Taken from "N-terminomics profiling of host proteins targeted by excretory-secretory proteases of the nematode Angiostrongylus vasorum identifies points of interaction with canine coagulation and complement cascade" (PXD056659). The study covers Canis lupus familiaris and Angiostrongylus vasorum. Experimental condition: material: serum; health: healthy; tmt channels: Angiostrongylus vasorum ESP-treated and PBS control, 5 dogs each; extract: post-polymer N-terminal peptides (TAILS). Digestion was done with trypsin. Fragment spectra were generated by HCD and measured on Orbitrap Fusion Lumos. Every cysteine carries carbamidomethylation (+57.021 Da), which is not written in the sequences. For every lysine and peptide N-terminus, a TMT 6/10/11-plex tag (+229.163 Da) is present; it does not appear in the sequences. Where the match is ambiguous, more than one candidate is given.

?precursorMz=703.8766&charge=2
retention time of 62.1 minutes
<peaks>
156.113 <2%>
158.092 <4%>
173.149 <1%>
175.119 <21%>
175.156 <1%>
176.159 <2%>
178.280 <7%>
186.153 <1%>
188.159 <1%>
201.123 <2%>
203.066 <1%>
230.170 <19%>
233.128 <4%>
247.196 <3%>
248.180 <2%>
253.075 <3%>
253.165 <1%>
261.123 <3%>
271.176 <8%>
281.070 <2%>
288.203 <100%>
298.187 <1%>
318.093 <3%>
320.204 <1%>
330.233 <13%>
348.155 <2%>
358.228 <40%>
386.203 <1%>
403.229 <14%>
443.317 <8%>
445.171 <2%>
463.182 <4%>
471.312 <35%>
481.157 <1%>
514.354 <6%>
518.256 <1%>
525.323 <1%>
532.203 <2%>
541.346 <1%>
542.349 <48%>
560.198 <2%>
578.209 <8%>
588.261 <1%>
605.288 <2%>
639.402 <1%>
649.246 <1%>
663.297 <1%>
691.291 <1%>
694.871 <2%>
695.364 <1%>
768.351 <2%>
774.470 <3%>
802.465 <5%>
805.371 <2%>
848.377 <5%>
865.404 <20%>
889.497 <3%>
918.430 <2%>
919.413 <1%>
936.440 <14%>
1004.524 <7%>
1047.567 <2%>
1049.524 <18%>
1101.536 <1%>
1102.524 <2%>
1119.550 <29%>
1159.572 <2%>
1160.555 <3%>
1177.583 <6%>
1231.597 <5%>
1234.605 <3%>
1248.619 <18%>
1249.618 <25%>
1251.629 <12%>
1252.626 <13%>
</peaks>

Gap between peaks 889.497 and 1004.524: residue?
Delta = 115.027; match: aspartate (D) (residue mass 115.027).

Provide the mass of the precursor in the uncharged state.
In daltons, 1405.739, from (m/z − 1.00728) × 2.

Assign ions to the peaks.
175.119 -> y1, 288.203 -> y2, 403.229 -> y3, 518.256 -> y4, 605.288 -> y5, 768.351 -> y6, 865.404 -> y7, 936.440 -> y8, 1049.524 -> y9, 358.228 -> b1, 471.312 -> b2, 542.349 -> b3, 639.402 -> b4, 802.465 -> b5, 889.497 -> b6, 1004.524 -> b7, 1119.550 -> b8, 158.092 -> y1-NH3, 271.176 -> y2-NH3, 386.203 -> y3-NH3, 588.261 -> y5-NH3, 848.377 -> y7-NH3, 918.430 -> y8-H2O, 919.413 -> y8-NH3, 525.323 -> b3-NH3, 1101.536 -> b8-H2O, 1102.524 -> b8-NH3, 330.233 -> a1, 443.317 -> a2, 514.354 -> a3, 774.470 -> a5, 694.871 -> precursor-H2O++, 695.364 -> precursor-NH3++, 203.066 -> SD internal, 233.128 -> PY-CO internal, 261.123 -> PY internal, 318.093 -> SDD internal, 348.155 -> PYS internal, 463.182 -> PYSD internal, 481.157 -> YSDD internal, 578.209 -> PYSDD internal, 691.291 -> PYSDDL internal, 230.170 -> intact tag

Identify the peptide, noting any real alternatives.
QLAPYSDDLR (0.99)

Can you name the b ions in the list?
b1, b2, b3, b4, b5, b6, b7 and b8.

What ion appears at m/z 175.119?
The peak at m/z 175.119 belongs to y1, i.e. the last residue (R), charge 1+.

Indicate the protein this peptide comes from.
Apolipoprotein A-I (APOA1, P02648, Canis lupus), residues 185 to 194; number of other genes with the same peptide: 1.